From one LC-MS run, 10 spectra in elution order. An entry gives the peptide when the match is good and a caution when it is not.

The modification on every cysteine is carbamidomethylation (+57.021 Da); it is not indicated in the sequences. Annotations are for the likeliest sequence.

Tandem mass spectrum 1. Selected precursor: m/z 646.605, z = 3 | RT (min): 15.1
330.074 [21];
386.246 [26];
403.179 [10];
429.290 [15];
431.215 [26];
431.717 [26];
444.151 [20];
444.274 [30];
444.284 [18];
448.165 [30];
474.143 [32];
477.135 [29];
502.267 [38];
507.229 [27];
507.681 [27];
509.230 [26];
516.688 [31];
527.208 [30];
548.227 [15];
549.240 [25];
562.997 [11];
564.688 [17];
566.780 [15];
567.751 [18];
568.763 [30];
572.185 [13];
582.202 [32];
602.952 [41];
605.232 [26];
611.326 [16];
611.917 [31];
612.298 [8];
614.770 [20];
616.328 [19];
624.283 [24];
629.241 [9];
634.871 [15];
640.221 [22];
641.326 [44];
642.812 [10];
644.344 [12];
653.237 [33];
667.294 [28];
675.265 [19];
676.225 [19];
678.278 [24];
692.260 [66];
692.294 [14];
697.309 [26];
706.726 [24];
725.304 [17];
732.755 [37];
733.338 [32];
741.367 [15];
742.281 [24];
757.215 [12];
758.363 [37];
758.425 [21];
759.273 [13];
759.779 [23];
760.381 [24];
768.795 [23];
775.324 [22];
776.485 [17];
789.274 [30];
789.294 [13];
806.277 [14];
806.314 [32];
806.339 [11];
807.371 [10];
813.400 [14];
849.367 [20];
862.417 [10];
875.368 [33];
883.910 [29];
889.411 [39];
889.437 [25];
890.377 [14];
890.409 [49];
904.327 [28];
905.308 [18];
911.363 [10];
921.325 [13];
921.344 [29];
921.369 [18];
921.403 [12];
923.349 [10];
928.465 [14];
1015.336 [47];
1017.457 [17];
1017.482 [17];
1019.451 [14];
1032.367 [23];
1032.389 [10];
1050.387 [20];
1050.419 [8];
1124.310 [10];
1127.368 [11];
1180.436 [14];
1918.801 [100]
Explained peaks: 692.26 y6; 889.41 b9; 758.36 b8; 732.76 y13-NH3^2+; 582.20 y10-NH3^2+; 806.31 y7; 516.69 y9-NH3^2+; 789.27 y7-NH3; 921.34 y8; 667.29 b13^2+; 386.25 b4; 605.23 y5; 509.23 b10^2+; 1032.37 y9-NH3; 614.77 b12-H2O^2+; 1017.46 b10; 1180.44 y10
Ranked matches:
  KTGVAGEDMQDNSGTY(ph)GK | fairly confident
Source protein: Protein kinase C delta type (PRKCD, Q05655)

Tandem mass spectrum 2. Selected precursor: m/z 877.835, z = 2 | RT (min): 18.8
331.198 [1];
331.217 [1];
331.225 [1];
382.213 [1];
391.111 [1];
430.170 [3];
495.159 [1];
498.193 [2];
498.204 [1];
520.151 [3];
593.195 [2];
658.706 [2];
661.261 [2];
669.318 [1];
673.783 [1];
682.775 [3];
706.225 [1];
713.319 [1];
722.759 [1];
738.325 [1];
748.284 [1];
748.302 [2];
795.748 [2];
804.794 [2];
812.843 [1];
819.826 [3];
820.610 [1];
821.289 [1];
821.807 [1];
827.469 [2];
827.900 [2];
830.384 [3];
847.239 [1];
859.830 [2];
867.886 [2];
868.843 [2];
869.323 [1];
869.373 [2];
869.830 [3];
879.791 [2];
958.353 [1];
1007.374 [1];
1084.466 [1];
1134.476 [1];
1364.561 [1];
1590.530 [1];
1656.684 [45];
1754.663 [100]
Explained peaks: 1754.66 p; 682.78 y11^2+; 430.17 y7-H2O^2+; 520.15 b3; 804.79 b12^2+; 868.84 p-H2O^2+; 661.26 y5; 498.19 y4; 1007.37 b7; 391.11 b2; 748.28 y6; 1364.56 y11; 331.20 y3; 673.78 y11-H2O^2+; 869.32 p-NH3^2+; 1590.53 b12-H2O; 1134.48 y9
Ranked matches:
  FY(ph)ETKEESYS(ph)PSK | leaning
  FY(ph)ETKEESY(ph)SPSK | doubtful
The peaks do not settle the modification site.
Source protein: Remodeling and spacing factor 1 (RSF1, Q96T23)

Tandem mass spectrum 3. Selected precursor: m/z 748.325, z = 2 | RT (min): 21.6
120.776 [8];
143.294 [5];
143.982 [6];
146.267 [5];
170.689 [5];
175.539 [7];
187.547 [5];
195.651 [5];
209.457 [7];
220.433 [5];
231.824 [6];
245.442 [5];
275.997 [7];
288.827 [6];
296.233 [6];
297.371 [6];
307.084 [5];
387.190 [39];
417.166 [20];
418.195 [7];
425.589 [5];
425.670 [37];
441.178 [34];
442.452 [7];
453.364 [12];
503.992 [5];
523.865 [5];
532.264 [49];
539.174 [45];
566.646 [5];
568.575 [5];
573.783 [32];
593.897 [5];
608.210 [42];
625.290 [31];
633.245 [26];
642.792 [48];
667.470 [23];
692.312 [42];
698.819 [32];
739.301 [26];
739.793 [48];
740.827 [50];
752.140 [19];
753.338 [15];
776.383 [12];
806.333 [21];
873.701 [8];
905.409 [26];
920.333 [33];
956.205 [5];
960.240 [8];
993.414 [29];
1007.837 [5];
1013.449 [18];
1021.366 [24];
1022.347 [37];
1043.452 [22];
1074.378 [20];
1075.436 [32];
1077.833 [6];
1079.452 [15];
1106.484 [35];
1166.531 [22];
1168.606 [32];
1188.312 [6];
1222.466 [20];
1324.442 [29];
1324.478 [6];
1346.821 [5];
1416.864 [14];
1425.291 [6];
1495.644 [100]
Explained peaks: 739.79 p-NH3^2+; 905.41 y7; 739.30 p-H2O^2+; 806.33 y6; 417.17 b4; 1079.45 y9
Ranked matches:
  NSQSSSVSY(ph)LESK | tentative
  NSQSSSVSYLES(ph)K | doubtful
The peaks do not settle the modification site.

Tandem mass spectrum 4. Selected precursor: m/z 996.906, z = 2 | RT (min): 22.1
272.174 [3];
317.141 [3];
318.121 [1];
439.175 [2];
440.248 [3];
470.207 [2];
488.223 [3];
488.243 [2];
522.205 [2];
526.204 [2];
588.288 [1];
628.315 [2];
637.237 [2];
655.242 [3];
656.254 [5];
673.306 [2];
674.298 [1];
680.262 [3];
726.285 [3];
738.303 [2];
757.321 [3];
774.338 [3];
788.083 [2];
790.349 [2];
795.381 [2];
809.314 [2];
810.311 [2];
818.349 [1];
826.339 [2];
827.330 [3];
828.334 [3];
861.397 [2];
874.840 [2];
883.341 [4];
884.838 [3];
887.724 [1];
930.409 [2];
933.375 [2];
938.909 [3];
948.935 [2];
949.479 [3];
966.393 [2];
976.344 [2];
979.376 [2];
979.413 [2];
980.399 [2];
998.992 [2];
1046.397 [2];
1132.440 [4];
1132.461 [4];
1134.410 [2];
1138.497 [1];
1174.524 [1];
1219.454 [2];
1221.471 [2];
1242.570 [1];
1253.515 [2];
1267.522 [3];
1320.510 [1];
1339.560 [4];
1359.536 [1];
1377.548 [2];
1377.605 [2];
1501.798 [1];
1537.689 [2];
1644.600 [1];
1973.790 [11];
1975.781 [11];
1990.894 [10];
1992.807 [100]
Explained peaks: 1992.81 p; 1132.44 y10; 883.34 y16^2+; 488.22 b5; 1267.52 b13; 726.29 y6; 774.34 b8; 655.24 y5; 757.32 b8-NH3; 680.26 y13-H2O^2+; 827.33 y7; 272.17 y2; 1377.55 y13; 810.31 y7-NH3; 628.32 y6-H3PO4; 439.18 y3; 526.20 y4; 1219.45 y11; 637.24 y5-H2O; 673.31 b7; 930.41 b10-H2O; 809.31 y7-H2O; 874.84 y16-NH3^2+; 470.21 b5-H2O; 1320.51 y12; 1359.54 y13-H2O
Ranked matches:
  GAVMEQGTSSSMTAESS(ph)PR | fairly confident
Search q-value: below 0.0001
Source protein: Serine/threonine-protein kinase WNK2 (WNK2, Q9Y3S1)

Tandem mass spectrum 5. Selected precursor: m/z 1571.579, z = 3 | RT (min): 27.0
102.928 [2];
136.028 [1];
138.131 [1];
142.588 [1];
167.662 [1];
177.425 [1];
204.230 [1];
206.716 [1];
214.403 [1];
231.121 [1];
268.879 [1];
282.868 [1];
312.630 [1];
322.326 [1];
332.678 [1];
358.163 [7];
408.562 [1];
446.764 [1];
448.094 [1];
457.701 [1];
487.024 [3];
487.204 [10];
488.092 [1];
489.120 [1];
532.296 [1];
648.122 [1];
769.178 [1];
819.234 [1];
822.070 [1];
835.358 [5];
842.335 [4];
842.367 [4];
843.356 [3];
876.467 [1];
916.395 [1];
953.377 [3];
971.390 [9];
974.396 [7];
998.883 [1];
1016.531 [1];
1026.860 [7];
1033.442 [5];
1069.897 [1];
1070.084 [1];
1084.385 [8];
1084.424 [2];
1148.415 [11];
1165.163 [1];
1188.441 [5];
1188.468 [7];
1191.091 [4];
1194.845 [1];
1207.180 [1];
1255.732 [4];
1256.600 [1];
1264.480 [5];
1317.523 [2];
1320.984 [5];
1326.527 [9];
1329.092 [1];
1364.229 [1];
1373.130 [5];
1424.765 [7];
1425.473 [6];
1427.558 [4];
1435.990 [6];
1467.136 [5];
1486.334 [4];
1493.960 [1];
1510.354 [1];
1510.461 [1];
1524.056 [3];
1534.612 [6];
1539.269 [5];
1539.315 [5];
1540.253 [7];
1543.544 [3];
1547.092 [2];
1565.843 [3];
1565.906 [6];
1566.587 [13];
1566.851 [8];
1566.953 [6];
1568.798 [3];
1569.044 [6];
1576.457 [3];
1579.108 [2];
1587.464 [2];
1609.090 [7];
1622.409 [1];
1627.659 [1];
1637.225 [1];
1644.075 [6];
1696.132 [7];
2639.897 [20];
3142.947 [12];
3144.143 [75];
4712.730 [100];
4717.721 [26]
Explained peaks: 4712.73 p; 2639.90 y22; 487.20 b4; 971.39 b8; 1326.53 b11; 358.16 b3; 1565.91 p-NH3^3+; 1188.44 y10; 835.36 y7; 1033.44 y9-H3PO4; 1427.56 b12; 842.34 b7; 1543.54 y26^2+; 953.38 b8-H2O; 1627.66 b14
Ranked matches:
  VEEEPEEEPEETAEDTTEDTEQDEDEEM(ox)DVGT(ph)DEEEETAK | leaning
  VEEEPEEEPEETAEDTTEDTEQDEDEEM(ox)DVGTDEEEET(ph)AK | doubtful
The peaks do not settle the modification site.
Source protein: Endoplasmin (HSP90B1, P14625)

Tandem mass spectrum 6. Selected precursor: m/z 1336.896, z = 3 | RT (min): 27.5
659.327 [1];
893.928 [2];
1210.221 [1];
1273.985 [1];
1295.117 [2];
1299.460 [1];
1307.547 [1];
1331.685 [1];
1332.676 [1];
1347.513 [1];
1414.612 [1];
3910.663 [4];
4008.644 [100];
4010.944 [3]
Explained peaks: 4008.64 p; 893.93 y18^2+; 659.33 y13^2+
Ranked matches:
  AETAS(ph)QSQRS(ph)PISDNSGCDAPGNSNPSLSVPSSAESEK | doubtful
  AETASQSQRS(ph)PISDNS(ph)GCDAPGNSNPSLSVPSSAESEK | doubtful
  AETASQS(ph)QRS(ph)PISDNSGCDAPGNSNPSLSVPSSAESEK | doubtful
  AETASQSQRS(ph)PIS(ph)DNSGCDAPGNSNPSLSVPSSAESEK | doubtful
The peaks do not settle the modification site.

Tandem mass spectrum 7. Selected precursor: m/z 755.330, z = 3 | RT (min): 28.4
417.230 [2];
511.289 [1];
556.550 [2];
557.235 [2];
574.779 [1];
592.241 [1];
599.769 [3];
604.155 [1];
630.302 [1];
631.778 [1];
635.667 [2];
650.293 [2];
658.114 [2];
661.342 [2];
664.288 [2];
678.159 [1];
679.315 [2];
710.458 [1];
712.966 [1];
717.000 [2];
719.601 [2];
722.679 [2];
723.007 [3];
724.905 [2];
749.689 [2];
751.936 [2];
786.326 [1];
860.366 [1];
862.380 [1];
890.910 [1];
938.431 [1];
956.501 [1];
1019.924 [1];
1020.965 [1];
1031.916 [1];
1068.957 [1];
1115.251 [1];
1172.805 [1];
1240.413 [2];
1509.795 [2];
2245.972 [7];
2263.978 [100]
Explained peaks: 2263.98 p; 599.77 b9^2+; 722.68 p-H3PO4^3+; 664.29 b10^2+; 786.33 b12^2+; 1019.92 y16^2+
Ranked matches:
  KPY(ph)RIESDEEEDFENVGK | tentative

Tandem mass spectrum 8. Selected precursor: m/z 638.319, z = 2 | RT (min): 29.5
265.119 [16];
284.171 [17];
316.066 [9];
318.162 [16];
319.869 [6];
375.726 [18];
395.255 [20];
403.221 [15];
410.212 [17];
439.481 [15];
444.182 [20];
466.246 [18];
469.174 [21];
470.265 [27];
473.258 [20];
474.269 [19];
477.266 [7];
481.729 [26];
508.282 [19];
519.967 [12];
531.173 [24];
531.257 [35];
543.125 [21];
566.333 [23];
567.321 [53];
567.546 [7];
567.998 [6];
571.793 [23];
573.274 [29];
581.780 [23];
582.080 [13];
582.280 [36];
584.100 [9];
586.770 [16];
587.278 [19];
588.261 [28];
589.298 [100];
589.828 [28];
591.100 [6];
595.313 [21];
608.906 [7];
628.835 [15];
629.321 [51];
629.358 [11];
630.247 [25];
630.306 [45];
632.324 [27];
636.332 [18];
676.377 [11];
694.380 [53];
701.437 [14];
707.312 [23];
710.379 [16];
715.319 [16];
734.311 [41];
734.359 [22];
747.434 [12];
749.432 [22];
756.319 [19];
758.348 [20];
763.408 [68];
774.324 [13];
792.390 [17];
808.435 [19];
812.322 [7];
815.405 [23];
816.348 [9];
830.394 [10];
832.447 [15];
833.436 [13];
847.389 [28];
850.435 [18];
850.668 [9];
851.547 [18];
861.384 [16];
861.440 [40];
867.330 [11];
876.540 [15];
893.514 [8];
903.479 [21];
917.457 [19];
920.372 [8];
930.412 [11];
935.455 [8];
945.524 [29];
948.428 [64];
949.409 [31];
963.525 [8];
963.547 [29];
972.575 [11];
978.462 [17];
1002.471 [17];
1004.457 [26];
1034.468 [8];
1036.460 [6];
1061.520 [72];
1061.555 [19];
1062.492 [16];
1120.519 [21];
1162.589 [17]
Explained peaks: 1061.52 y9; 763.41 y7-H3PO4; 948.43 y8; 694.38 y6; 629.32 p-H2O^2+; 531.26 y9^2+; 573.27 y10-NH3^2+; 581.78 y10^2+; 469.17 TISS(ph) internal; 850.44 y8-H3PO4; 466.25 y4-H2O; 284.17 y2; 792.39 b7; 861.38 y7; 676.38 y6-H2O; 930.41 y8-H2O; 963.53 y9-H3PO4
Ranked matches:
  LTISS(ph)PLEAHK | confident
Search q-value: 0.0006
Source protein: Splicing factor 3B subunit 3 (SF3B3, Q15393)

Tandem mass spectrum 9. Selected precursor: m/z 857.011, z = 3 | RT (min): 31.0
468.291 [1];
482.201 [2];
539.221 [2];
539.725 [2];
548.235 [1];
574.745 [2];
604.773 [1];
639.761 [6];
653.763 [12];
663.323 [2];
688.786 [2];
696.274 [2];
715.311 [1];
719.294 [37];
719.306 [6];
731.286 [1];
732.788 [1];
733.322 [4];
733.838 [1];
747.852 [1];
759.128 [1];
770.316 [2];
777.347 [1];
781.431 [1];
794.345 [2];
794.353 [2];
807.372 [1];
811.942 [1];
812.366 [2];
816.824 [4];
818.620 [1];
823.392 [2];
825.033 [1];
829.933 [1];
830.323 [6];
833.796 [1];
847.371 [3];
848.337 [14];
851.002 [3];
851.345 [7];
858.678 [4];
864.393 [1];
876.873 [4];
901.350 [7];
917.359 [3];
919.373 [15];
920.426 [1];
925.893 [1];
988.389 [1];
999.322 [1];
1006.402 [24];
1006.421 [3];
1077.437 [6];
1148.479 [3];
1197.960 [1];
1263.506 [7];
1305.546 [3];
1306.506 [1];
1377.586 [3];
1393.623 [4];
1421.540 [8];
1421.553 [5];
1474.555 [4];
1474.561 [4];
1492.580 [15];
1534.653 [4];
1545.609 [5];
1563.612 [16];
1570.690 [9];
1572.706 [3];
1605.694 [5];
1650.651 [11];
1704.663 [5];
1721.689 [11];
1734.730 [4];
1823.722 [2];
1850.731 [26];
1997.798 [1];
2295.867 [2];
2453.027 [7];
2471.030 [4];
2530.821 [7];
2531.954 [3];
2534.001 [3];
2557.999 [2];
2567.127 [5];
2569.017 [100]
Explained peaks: 2569.02 p; 719.29 y5; 1850.73 b18; 1006.40 y8; 1563.61 b15; 1492.58 b14; 919.37 y7; 848.34 y6; 653.76 b12^2+; 1650.65 b16; 1721.69 b17; 1570.69 y14; 1421.54 b13; 1263.51 y11; 851.35 p-NH3^3+; 901.35 b9-H3PO4; 830.32 y6-H2O; 1077.44 y9; 1545.61 b15-H2O; 816.82 b16-H2O^2+; 1474.56 b14-H2O; 876.87 b18-H3PO4^2+; 733.32 b15-H3PO4^2+; 851.00 p-H2O^3+; 1148.48 y10; 574.75 y10^2+; 812.37 b17-H3PO4^2+; 2295.87 y20; 539.22 y9^2+; 999.32 b9; 1197.96 b22^2+; 548.24 b11-H3PO4^2+; 988.39 y8-H2O; 604.77 b12-H3PO4^2+; 777.35 y14-NH3^2+; 1306.51 b12
Ranked matches:
  TATCHSSSS(ph)PPIDAASAEPY(ph)GFR | doubtful
  TATCHSS(ph)SSPPIDAASAEPY(ph)GFR | doubtful
  TATCHS(ph)SSSPPIDAASAEPY(ph)GFR | doubtful
  TATCHSSS(ph)SPPIDAASAEPY(ph)GFR | doubtful
The peaks do not settle the modification site.

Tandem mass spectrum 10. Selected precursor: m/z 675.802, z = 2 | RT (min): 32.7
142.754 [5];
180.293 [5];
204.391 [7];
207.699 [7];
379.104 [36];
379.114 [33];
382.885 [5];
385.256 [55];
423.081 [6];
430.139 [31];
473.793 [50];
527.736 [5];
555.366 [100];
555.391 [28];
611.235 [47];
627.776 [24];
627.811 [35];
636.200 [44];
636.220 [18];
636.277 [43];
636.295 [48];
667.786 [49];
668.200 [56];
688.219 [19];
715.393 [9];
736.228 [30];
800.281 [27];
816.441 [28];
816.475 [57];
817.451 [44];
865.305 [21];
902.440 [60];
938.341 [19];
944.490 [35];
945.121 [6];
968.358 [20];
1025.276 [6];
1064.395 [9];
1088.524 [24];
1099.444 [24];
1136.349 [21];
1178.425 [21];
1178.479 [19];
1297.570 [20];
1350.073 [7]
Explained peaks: 555.37 y5; 385.26 y3; 636.20 b4; 379.10 a2; 944.49 y8; 816.44 y7; 715.39 y6
Ranked matches:
  YY(ph)QTCGLLPR | tentative
  Y(ph)YQTCGLLPR | tentative
The peaks do not settle the modification site.
Source protein: Tonsoku-like protein (TONSL, Q96HA7)

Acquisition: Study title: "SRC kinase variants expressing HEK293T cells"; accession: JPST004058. The sample was sourced from Homo sapiens. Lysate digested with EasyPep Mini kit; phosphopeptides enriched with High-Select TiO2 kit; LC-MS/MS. The sample: strain: HEK293T; material: cell lysate; extract: TiO2 phosphopeptide enrichment. Protease for the digest: trypsin.